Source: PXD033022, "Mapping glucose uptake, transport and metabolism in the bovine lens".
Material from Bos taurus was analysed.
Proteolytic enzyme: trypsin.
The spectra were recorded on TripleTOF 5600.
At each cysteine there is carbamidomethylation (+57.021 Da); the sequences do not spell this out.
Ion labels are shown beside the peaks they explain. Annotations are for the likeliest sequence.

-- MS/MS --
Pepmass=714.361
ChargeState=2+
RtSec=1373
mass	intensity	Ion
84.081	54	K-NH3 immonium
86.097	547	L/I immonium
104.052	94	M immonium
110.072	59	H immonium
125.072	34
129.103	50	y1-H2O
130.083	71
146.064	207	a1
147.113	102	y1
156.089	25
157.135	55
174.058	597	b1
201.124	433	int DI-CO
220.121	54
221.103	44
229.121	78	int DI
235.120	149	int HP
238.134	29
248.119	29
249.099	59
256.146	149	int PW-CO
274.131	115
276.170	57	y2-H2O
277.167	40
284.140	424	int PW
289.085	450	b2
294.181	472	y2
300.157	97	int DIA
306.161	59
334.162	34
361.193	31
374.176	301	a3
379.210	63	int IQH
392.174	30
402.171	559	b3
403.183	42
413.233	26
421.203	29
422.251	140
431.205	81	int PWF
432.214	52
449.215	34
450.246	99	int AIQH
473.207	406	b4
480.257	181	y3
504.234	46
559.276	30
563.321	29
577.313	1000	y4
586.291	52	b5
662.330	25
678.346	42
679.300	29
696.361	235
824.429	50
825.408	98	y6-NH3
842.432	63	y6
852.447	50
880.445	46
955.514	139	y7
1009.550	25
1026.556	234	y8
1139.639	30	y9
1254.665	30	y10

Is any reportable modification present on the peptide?
Yes, the peptide bears acetylation on the N-terminus.

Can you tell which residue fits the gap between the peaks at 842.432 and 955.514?
gap=113.082; residue=leucine or isoleucine (L/I); residue mass=113.084

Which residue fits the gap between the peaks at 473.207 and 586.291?
Between the peaks lies a gap of 113.084, matching leucine or isoleucine (L/I), for which the residue mass is 113.084.

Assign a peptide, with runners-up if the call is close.
(+42.01)-MDIAIQHPWFK, very high